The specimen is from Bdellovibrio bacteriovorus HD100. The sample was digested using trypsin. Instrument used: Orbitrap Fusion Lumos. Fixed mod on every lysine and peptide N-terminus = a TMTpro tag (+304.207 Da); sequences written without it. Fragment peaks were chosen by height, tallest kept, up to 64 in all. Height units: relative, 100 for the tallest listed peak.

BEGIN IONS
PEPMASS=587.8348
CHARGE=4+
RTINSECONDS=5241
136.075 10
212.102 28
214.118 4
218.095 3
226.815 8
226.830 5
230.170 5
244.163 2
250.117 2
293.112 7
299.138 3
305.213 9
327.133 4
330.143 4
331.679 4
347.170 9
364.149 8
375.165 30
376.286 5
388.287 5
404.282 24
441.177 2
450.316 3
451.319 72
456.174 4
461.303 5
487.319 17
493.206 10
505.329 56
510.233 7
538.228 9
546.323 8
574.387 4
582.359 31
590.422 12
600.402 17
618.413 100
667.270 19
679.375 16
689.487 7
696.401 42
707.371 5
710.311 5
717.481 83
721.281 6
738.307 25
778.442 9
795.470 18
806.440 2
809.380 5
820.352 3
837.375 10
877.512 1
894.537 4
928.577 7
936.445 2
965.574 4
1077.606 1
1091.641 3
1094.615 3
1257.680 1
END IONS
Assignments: 451.32 y1 +K, 582.36 y2 +M, 696.40 y3 +N, 795.47 y4 +V, 894.54 y5 +V, 965.57 y6 +A, 1094.62 y7 +E, 1257.68 y8 +Y, 404.28 b1 +V, 505.33 b2 +T, 618.41 b3 +L, 717.48 b4 +V, 928.58 b6 +PN, 1091.64 b7 +Y, 679.38 y3-NH3, 778.44 y4-NH3, 877.51 y5-NH3, 487.32 b2-H2O, 600.40 b3-H2O, 376.29 a1, 590.42 a3, 689.49 a4, 212.10 int PN, 214.12 int VN, 293.11 int YE, 299.14 int YY-CO, 327.13 int YY, 364.15 int YEA, 375.17 int PNY, 441.18 int NYY, 456.17 int YYE, 538.23 int PNYY, 667.27 int PNYYE, 738.31 int PNYYEA, 136.08 imm(Y), 305.21 intact tag
Suggested sequence: VTLVPNYYEAVVNMK
Certainty: secure, 99%
Modifications: only the fixed ones
Molecular formula: C96[13C]14H176N20[15N]4O29S
Calculated mass: 2347.3107 Da
Error: -0.3 ppm
Share of listed intensity explained: 85%
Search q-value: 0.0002
Taxon: Bdellovibrio bacteriovorus
Neutral mass: 2347.310 Da
Order not fixed by the main ion series: P5-N6